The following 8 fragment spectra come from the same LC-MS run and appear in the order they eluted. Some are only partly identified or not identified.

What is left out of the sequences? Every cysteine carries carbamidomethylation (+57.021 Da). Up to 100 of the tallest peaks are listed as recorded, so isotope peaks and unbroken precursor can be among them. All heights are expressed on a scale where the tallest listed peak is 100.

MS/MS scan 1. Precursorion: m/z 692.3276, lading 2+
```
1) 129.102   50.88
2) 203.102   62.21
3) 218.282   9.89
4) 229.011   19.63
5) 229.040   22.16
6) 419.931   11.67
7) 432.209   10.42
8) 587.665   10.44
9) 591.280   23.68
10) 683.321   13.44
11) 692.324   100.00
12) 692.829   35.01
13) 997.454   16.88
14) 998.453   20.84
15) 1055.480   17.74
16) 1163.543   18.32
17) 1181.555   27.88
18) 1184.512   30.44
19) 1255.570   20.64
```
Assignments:
203.102 y2
998.453 y10
1055.480 y11
1184.512 y12
1255.570 y13
997.454 b10
1181.555 b12
591.280 b12++
1163.543 b12-H2O
683.321 precursor-H2O++
692.324 precursor++
692.829 precursor++ 13C
Assignment: KAEGPGRGDEPSPS, fairly confident
Intensity explained: 74%; Cleavages seen: 6 of 13; Taxon: Homo sapiens; Observed mass: 1382.641 Da

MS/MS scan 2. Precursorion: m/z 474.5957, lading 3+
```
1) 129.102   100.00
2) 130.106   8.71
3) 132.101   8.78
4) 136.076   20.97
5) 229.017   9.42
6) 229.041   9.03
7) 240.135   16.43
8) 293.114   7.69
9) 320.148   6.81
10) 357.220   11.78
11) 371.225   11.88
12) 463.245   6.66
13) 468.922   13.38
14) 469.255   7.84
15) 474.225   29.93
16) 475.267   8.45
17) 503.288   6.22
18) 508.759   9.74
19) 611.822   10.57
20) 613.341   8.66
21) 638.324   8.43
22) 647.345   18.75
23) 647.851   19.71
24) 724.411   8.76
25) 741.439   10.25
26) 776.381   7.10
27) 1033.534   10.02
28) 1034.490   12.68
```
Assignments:
132.101 y1
611.822 y10++
647.345 y11++
741.439 b7
371.225 b7++
1033.534 b9
724.411 b7-NH3
508.759 b9-NH3++
468.922 precursor-NH3+++
136.076 imm. Y
469.255 precursor-NH3+++ 13C
647.851 y11++ 13C
Assignment: KAARQSVYEEKL, fairly confident
Intensity explained: 37%; Cleavages seen: 5 of 11; Taxon: Homo sapiens; Observed mass: 1420.765 Da

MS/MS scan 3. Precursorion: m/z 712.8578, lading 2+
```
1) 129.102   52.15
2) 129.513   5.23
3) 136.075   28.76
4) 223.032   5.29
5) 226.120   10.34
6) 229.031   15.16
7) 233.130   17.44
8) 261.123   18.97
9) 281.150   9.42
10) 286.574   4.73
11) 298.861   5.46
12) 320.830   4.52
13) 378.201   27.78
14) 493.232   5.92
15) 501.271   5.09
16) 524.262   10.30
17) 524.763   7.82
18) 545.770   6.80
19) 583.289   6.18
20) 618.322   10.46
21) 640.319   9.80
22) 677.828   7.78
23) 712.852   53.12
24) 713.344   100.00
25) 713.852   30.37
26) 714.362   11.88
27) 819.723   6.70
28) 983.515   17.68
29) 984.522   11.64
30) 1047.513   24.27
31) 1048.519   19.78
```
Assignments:
281.150 y2
378.201 y3
493.232 y4
618.322 b5
1047.513 b10
524.262 b10++
983.515 b10-CH4SO
136.075 imm. Y
524.763 b10++ 13C
984.522 b10-CH4SO 13C
1048.519 b10 13C
Assignment: KKM[Oxidation]DVGGLSDPYV, fairly confident
Intensity explained: 32%; Cleavages seen: 4 of 12; Observed mass: 1423.701 Da

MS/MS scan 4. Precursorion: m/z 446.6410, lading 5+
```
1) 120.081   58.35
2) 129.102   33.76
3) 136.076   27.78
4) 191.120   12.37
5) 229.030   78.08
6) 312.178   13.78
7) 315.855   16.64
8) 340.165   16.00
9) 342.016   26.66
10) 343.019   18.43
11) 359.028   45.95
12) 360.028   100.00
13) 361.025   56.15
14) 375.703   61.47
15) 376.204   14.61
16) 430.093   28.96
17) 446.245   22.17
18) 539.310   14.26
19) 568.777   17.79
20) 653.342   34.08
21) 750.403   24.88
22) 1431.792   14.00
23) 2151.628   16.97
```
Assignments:
312.178 y2
539.310 y4
653.342 y5
750.403 y6
375.703 y6++
120.081 imm. F
136.076 imm. Y
376.204 y6++ 13C
Assignment: KDIDKQYVGFATLPNQVHR, tentative
Observed mass: 2228.169 Da

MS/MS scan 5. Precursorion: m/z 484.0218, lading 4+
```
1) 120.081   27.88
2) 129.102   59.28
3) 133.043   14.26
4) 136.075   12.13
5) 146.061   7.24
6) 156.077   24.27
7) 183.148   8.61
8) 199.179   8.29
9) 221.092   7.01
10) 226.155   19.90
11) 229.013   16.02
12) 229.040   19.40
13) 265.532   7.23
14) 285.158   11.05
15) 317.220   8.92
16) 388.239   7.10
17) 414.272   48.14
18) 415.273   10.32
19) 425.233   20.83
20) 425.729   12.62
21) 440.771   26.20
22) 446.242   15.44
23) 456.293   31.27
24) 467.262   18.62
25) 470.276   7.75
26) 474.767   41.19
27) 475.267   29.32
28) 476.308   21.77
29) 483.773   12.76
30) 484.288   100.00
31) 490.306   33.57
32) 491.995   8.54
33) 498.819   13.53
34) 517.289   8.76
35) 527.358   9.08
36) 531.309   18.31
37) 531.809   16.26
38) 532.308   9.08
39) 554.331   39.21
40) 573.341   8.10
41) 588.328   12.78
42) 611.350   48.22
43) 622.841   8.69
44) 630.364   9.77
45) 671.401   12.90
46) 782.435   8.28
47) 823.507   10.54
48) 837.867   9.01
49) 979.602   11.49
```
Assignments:
317.220 y3
414.272 y4
527.358 y5
425.233 b7++
474.767 b8++
531.309 b9++
588.328 b10++
467.262 b4-H2O
133.043 imm. C(cam)
415.273 y4 13C
475.267 b8++ 13C
531.809 b9++ 13C
532.308 b9++ 13C2
Assignment: KIQDHQVVINCAIPKGL, fairly confident
Intensity explained: 27%; Cleavages seen: 7 of 16; Taxon: Homo sapiens; Observed mass: 1932.058 Da

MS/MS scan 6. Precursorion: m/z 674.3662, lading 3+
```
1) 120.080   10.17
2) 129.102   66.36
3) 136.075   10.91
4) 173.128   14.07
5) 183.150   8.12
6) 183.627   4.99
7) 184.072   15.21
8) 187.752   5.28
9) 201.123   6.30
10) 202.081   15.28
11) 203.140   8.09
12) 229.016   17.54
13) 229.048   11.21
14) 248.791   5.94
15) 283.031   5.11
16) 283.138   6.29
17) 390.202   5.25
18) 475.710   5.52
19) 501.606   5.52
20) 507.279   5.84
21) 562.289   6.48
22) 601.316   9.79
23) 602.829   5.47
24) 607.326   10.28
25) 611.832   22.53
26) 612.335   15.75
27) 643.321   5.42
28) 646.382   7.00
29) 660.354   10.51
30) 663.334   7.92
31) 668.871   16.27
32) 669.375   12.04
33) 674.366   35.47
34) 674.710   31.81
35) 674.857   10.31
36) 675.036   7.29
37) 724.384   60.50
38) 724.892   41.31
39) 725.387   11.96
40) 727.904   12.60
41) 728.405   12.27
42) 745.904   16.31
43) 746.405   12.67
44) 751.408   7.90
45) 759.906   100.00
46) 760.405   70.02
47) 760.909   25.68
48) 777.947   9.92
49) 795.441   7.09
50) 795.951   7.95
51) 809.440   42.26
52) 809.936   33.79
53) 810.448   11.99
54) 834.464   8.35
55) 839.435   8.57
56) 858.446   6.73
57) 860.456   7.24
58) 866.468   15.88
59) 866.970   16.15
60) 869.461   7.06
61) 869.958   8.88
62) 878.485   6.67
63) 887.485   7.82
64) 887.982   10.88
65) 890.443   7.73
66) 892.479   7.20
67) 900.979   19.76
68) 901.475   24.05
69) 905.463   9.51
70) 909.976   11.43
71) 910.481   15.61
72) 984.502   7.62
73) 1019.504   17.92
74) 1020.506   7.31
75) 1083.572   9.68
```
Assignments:
203.140 y2
611.832 b11++
660.354 b12++
724.384 b13++
759.906 b14++
809.440 b15++
866.468 b16++
909.976 b17++
602.829 b11-H2O++
900.979 b17-H2O++
901.475 b17-NH3++
674.366 precursor+++
173.128 internal-LS-CO
184.072 internal-NS-H2O
201.123 internal-LS
202.081 internal-NS
120.080 imm. F
612.335 b11++ 13C
724.892 b13++ 13C
760.405 b14++ 13C
760.909 b14++ 13C2
809.936 b15++ 13C
866.970 b16++ 13C
910.481 b17++ 13C
Assignment: KALTTM[Oxidation]GFRLSPQAVNSIA, fairly confident
Intensity explained: 54%; Cleavages seen: 7 of 18; Taxon: Homo sapiens; Observed mass: 2020.077 Da

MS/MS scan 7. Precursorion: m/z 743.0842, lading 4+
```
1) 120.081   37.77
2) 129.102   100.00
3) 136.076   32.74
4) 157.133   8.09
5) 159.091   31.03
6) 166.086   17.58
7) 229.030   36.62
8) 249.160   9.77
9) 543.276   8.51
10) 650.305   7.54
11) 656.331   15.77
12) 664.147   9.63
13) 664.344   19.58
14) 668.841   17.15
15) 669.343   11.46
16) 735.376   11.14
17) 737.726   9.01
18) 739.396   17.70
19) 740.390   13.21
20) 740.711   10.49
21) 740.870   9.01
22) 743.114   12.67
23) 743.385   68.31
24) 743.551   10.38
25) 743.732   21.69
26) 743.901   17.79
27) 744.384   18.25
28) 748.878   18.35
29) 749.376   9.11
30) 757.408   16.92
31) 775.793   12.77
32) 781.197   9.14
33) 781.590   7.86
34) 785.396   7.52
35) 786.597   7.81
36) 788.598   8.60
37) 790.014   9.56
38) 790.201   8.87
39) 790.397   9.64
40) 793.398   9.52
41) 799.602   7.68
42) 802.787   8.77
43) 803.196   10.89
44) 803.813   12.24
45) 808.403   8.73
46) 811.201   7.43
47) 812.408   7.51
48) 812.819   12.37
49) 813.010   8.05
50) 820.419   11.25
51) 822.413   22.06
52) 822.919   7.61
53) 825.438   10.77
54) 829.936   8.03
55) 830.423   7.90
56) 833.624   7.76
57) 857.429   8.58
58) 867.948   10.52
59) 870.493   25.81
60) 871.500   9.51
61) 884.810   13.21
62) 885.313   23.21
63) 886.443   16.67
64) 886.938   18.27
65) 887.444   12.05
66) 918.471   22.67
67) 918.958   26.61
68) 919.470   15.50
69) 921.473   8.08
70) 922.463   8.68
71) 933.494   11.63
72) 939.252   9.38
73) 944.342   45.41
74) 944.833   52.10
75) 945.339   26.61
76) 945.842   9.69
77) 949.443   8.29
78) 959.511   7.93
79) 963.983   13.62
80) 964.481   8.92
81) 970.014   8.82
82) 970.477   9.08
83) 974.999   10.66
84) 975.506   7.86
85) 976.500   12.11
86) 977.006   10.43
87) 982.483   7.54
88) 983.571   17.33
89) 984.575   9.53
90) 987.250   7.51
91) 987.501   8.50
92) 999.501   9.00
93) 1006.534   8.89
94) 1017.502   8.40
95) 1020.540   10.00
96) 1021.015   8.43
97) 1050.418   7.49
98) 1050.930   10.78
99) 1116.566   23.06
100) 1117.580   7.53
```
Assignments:
757.408 y8
166.086 b3++
739.396 y8-H2O
120.081 imm. F
Assignment: KDSSCDTDDFVMVPAQFPGDLVAEAPSA, tentative
Observed mass: 2968.308 Da

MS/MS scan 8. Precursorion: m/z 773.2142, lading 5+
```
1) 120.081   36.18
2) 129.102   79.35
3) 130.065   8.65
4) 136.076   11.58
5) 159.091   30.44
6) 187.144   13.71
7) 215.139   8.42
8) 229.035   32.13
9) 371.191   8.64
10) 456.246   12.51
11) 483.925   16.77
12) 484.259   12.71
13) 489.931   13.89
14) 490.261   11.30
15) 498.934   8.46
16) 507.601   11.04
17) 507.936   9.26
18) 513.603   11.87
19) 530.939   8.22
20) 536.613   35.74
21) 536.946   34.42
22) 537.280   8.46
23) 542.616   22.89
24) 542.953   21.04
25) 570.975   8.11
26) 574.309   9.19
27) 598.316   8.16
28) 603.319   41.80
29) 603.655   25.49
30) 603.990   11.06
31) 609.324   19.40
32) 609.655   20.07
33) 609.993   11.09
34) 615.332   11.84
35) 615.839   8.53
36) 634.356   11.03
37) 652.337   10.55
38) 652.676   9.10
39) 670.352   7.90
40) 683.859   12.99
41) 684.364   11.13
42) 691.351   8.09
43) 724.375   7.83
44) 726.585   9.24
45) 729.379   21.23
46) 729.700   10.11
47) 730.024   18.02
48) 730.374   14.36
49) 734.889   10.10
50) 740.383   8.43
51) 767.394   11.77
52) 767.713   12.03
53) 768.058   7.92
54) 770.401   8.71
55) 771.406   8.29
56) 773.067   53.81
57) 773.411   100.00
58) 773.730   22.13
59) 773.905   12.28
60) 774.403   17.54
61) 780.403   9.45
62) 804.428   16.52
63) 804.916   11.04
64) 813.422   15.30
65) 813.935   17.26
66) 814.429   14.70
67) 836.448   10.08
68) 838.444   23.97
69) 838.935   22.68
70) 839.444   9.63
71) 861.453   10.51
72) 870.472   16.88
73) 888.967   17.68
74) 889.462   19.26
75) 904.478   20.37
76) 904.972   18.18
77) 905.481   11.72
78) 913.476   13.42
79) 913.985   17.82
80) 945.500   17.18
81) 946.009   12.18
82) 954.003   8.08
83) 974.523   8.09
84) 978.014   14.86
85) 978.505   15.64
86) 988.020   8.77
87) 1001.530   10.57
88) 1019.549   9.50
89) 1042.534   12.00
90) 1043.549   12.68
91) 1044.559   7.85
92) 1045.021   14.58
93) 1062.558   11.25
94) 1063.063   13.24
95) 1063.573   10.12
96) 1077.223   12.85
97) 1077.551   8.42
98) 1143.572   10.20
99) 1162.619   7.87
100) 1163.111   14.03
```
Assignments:
634.356 y5
838.444 y14++
888.967 y15++
945.500 y16++
1062.558 y18++
1162.619 y20++
615.332 b11++
683.859 b12++
456.246 b12+++
489.931 b13+++
513.603 b14+++
813.422 b15++
542.616 b15+++
913.476 b17++
609.324 b17+++
1043.549 b19++
1019.549 b27+++
724.375 y12-H2O++
120.081 b2-H2O++
804.428 b15-H2O++
804.916 b15-NH3++
861.453 b16-NH3++
904.478 b17-H2O++
978.014 b18-H2O++
159.091 imm. W
490.261 b13+++ 13C
542.953 b15+++ 13C
609.655 b17+++ 13C
609.993 b17+++ 13C2
615.839 b11++ 13C
684.364 b12++ 13C
889.462 y15++ 13C
904.972 b17-H2O++ 13C
905.481 b17-H2O++ 13C2
913.985 b17++ 13C
946.009 y16++ 13C
1063.063 y18++ 13C
1063.573 y18++ 13C2
1163.111 y20++ 13C
Assignment: KQLGAAERDFIHTASISFLTPLRNFLEGDWKTIS, fairly confident
Intensity explained: 37%; Cleavages seen: 12 of 33; Taxon: Homo sapiens; Observed mass: 3861.035 Da

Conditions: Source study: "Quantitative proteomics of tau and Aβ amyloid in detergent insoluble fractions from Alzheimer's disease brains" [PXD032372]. The sample was prepared from Homo sapiens. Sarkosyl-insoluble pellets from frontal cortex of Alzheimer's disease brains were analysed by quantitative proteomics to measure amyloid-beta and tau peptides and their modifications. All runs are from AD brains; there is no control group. The sample: material: frontal cortex; clinical group: Alzheimer's disease. Digestion: Lys-N. Mass spectrometer: Orbitrap Eclipse. Fragmentation method: HCD.